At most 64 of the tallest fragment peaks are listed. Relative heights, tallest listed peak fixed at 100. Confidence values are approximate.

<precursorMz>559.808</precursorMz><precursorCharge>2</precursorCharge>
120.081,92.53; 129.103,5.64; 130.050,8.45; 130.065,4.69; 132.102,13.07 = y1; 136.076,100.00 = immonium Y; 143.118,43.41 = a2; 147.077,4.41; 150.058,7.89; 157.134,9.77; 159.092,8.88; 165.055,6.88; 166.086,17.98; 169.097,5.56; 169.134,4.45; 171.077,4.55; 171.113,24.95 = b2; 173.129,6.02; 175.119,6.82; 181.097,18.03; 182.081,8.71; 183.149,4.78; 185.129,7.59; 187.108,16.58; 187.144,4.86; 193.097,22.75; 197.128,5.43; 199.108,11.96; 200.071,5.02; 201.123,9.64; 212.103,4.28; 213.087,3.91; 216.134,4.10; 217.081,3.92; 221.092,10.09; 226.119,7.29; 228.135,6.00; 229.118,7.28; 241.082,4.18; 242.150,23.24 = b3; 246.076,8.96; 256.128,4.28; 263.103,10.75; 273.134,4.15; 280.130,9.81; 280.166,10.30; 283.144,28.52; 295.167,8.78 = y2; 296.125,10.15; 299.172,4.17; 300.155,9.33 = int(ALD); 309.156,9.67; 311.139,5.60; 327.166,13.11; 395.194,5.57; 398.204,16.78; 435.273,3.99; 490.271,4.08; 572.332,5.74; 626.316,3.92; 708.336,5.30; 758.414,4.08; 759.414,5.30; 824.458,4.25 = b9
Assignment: GIALDPTVGYL
Probability: 45%
Competing matches: -

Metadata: Organism of origin: Mus musculus. Sample conditions: material: kidney mitochondrial membranes; genotype: Ndufs4 knockout (-/-); health: Leigh syndrome model; time: age 4-5 weeks. Protein cleavage by trypsin. The measurements used Q Exactive HF as the mass spectrometer and HCD for fragmentation.